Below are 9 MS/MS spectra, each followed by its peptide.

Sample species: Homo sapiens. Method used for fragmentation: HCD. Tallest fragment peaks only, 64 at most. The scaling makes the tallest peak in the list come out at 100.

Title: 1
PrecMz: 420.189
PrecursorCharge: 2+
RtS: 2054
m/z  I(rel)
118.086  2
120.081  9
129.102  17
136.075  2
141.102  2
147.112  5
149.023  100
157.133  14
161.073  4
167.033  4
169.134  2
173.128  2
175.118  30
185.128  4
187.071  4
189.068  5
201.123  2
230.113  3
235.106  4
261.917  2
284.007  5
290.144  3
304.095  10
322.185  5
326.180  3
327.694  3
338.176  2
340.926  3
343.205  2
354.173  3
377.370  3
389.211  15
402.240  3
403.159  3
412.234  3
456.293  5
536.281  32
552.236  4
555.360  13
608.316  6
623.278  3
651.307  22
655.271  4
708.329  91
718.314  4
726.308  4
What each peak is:
ion	m/z
y1	175.118
y2	290.144
y3	389.211
y4	536.281
y5	651.307
y6	708.329
b2	189.068
b3	304.095
a2	161.073
Imm-F	120.081
Sequences that fit:
1) MGDFVDR, probability 0.99
Explained intensity: 47%
Observed mass: 838.363 Da

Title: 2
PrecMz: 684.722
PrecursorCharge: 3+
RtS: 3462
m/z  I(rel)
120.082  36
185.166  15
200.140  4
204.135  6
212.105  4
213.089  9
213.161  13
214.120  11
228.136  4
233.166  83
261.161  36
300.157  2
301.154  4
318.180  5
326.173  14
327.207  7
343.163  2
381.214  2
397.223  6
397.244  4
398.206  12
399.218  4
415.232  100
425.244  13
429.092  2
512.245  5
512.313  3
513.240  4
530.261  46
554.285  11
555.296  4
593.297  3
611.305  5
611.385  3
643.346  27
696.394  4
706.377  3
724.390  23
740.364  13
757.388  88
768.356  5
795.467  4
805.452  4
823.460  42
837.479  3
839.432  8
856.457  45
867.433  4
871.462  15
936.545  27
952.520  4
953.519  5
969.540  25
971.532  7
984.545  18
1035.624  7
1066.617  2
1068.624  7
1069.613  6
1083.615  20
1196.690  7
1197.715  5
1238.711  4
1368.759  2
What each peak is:
ion	m/z
y2	204.135
y3	318.180
y4	415.232
y5	530.261
y6	643.346
y7	757.388
y8	856.457
y9	969.540
y12	1238.711
b2	261.161
b8	871.462
b9	984.545
b10	1083.615
b11	1196.690
y3-NH3	301.154
y4-H2O	397.223
y4-NH3	398.206
y5-H2O	512.245
y7-NH3	740.364
y8-NH3	839.432
y9-NH3	952.520
a2	233.166
internal LV-CO	185.166
internal NI-CO	200.140
internal PN	212.105
internal PD	213.089
internal LV	213.161
internal VN	214.120
internal NI	228.136
internal EGL	300.157
internal PDL	326.173
internal LVN	327.207
internal NID	343.163
internal PDLV	425.244
internal PDLVE	554.285
internal PDLVEG	611.305
Imm-F	120.082
y9-NH3 13C	953.519
Sequences that fit:
1) IFPDLVEGLVLVNIDPNGK, probability 0.99
Explained intensity: 80%
Observed mass: 2051.144 Da

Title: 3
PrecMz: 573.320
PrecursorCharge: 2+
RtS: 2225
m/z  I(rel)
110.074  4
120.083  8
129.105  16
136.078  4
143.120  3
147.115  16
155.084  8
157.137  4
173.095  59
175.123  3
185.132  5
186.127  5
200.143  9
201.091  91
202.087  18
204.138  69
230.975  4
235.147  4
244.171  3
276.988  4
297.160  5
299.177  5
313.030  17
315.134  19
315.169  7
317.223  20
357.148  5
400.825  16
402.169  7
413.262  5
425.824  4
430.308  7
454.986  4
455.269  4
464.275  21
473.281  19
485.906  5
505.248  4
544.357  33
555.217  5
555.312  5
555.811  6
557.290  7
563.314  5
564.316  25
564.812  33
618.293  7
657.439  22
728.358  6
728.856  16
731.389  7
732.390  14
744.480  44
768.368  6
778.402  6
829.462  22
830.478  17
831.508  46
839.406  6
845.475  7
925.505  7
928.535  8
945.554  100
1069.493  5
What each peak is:
ion	m/z
y1	147.115
y2	204.138
y3	317.223
y4	430.308
y6	657.439
y7	744.480
y8	831.508
b3	402.169
y1-H2O	129.105
y2-H2O	186.127
y9-H2O	928.535
b8-NH3	925.505
prec-H2O++	564.316
prec-NH3++	564.812
Sequences that fit:
1) (+43.01)-RDSSARLLGK, probability 0.99
Explained intensity: 33%
Observed mass: 1144.625 Da

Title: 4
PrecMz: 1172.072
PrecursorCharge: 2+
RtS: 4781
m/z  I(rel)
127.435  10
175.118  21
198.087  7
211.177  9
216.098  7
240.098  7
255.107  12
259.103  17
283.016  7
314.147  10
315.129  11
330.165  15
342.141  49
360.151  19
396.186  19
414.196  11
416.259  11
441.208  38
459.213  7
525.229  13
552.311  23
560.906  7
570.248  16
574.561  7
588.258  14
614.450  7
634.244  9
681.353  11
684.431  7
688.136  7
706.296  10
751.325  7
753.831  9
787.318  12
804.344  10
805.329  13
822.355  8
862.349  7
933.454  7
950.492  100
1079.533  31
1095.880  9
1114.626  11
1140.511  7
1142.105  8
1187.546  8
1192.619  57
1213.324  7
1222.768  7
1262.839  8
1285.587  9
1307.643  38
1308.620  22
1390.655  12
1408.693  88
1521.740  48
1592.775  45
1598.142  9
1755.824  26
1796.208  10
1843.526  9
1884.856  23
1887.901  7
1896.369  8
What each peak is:
ion	m/z
y1	175.118
y4	552.311
y5	681.353
y8	950.492
y9	1079.533
y10	1192.619
y11	1307.643
y12	1408.693
b3	259.103
b4	360.151
b5	459.213
b6	588.258
b7	751.325
b8	822.355
b4-H2O	342.141
b5-H2O	441.208
b6-H2O	570.248
b8-H2O	804.344
b8-NH3	805.329
internal NT-H2O	198.087
internal NT	216.098
internal TVE	330.165
Sequences that fit:
1) SGNTVEYALTDLEPATEYTLR, probability 0.99
Explained intensity: 54%
Observed mass: 2342.129 Da

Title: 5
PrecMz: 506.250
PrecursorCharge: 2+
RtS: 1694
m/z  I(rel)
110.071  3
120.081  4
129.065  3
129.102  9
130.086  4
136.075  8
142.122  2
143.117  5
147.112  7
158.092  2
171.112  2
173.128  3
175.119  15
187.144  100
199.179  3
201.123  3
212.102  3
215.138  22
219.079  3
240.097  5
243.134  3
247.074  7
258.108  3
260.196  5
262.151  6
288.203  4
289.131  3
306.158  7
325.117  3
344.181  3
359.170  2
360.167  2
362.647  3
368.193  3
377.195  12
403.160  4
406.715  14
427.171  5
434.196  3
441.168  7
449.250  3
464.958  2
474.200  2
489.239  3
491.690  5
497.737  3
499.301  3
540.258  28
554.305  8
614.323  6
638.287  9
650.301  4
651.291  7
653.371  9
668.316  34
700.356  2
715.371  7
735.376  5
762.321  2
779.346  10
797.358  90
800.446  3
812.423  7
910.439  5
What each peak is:
ion	m/z
y1	175.119
y2	306.158
y3	377.195
y4	540.258
y5	668.316
y6	797.358
y7	910.439
b2	215.138
b3	344.181
y1-NH3	158.092
y2-NH3	289.131
y3-NH3	360.167
y5-NH3	651.291
y6-H2O	779.346
a2	187.144
prec-NH3++	497.737
internal EQ-H2O	240.097
internal LE	243.134
internal EQ	258.108
Imm-Y	136.075
Sequences that fit:
1) TLEQYAMR, probability 0.99
Explained intensity: 65%
Observed mass: 1010.485 Da

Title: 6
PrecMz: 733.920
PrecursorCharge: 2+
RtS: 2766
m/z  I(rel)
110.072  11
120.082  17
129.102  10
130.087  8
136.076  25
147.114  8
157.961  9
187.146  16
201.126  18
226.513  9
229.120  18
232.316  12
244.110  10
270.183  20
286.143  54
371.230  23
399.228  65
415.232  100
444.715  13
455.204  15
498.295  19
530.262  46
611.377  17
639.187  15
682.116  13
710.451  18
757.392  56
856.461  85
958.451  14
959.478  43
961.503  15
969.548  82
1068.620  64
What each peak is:
ion	m/z
y1	147.114
y4	415.232
y5	530.262
y7	757.392
y8	856.461
y9	969.548
y10	1068.620
b2	229.120
b3	286.143
b4	399.228
b5	498.295
b6	611.377
b7	710.451
y1-H2O	129.102
y1-NH3	130.087
a2	201.126
a4	371.230
internal GLV	270.183
Sequences that fit:
1) VEGLVLVNIDPNGK, probability 0.99
Explained intensity: 75%
Observed mass: 1465.825 Da

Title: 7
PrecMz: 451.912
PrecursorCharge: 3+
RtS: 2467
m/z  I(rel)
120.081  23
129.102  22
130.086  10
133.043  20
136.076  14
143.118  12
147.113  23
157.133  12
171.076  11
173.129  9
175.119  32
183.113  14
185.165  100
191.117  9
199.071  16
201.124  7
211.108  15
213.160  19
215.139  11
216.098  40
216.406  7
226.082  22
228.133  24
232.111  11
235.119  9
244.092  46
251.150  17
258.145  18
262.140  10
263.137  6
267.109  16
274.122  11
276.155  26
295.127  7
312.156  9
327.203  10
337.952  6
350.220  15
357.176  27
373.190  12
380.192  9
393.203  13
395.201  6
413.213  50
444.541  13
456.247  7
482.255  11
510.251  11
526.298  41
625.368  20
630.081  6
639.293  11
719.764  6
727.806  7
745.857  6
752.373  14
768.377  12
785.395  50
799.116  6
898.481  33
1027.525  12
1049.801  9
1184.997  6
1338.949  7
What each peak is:
ion	m/z
y1	147.113
y2	276.155
y3	413.213
y4	526.298
y5	625.368
y6	785.395
y6++	393.203
y7	898.481
y8	1027.525
b2	213.160
b3	327.203
b4	456.247
y1-H2O	129.102
y1-NH3	130.086
y2-H2O	258.145
y3-H2O	395.201
y6-NH3	768.377
a2	185.165
internal NQ(+0.98)-CO	216.098
internal LN	228.133
internal NQ(+0.98)	244.092
internal LH	251.150
internal HE	267.109
internal LC(+57.02)	274.122
internal VLH	350.220
internal LNQ(+0.98)	357.176
internal LC(+57.02)V	373.190
internal LHE	380.192
internal C(+57.02)VLH	510.251
Imm-C(cam)	133.043
Sequences that fit:
1) VLNQ(+0.98)LC(+57.02)VLHEK, probability 0.95
Explained intensity: 66%
Observed mass: 1352.714 Da

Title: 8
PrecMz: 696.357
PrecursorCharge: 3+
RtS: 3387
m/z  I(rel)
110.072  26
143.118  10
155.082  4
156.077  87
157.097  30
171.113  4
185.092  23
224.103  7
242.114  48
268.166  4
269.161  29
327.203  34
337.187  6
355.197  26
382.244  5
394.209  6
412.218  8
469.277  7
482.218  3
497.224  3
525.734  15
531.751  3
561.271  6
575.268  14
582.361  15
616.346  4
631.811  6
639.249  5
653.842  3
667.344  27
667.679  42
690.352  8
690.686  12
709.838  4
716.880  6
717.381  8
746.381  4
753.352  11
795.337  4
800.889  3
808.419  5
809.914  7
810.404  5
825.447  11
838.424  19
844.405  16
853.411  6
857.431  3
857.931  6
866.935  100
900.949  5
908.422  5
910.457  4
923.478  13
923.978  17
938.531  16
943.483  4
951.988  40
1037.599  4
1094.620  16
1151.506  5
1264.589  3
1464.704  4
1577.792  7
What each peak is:
ion	m/z
y1	156.077
y2	269.161
y3	382.244
y4	469.277
y5	582.361
y7	825.447
y8	938.531
y9	1037.599
y10	1094.620
y11++	616.346
y14++	716.880
y16++	809.914
y17++	838.424
y18++	866.935
y19++	923.478
y20++	951.988
y21+++	667.344
b2	185.092
b3	242.114
b4	355.197
b5	412.218
b12++	497.224
b13++	525.734
b14++	575.268
b15++	631.811
b17++	753.352
b19++	853.411
y7-NH3	808.419
y18-H2O++	857.931
y20-NH3++	943.483
b3-H2O	224.103
b4-H2O	337.187
b5-H2O	394.209
b18-H2O++	800.889
b19-H2O++	844.405
b20-H2O++	900.949
a2	157.097
a4	327.203
prec-H2O+++	690.352
prec-NH3+++	690.686
internal GL-CO	143.118
internal PG	155.082
internal GL	171.113
internal PGL	268.166
Imm-H	110.072
y21+++ 13C	667.679
y14++ 13C	717.381
y19++ 13C	923.978
Sequences that fit:
1) SPGLGGGEGGSHGVIQDLSILH, probability 0.99
Explained intensity: 92%
Observed mass: 2086.049 Da

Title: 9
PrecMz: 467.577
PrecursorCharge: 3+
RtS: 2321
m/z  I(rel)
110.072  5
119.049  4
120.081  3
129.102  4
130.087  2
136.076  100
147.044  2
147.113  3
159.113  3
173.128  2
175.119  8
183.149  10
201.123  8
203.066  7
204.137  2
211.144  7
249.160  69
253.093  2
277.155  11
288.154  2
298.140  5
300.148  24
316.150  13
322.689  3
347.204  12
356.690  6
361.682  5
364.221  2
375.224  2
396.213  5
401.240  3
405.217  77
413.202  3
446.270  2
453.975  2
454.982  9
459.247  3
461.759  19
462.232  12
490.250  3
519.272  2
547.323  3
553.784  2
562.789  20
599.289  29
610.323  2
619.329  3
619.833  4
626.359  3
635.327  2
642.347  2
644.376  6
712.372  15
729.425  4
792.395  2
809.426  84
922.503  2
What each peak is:
ion	m/z
y1	175.119
y3	347.204
y4	462.232
y5	599.289
y5++	300.148
y6	712.372
y6++	356.690
y7	809.426
y7++	405.217
y8	922.503
y8++	461.759
y9++	519.272
y10++	562.789
y11++	619.329
b2	277.155
y7-NH3	792.395
y7-H2O++	396.213
y10-H2O++	553.784
y11-H2O++	610.323
a2	249.160
internal LS-CO	173.128
internal IP-CO	183.149
internal LS	201.123
internal SD	203.066
internal IP	211.144
internal HD	253.093
internal LSD-H2O	298.140
internal LSD	316.150
internal SDIP	413.202
Imm-H	110.072
Imm-Y	136.076
y11++ 13C	619.833
Sequences that fit:
1) YLSDIPLHDATR, probability 0.99
Explained intensity: 88%
Observed mass: 1399.709 Da